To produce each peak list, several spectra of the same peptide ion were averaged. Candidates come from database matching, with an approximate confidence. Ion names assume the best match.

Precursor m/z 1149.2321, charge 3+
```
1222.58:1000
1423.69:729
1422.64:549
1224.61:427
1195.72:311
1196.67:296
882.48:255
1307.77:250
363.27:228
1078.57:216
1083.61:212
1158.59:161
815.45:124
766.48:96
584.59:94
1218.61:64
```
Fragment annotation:
1222.58	y11
1422.64	y13
1195.72	b11
1196.67	b11 M+1
363.27	y3
Best hit: KVNEILQADAINGTDNEVVTVTDENTGEISEK
Match confidence: 0.60
Alternatives: -

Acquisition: Species sampled: Escherichia coli. The peptide ions were fragmented by HCD. Fragments were measured at unit resolution, so match them within 0.5 m/z.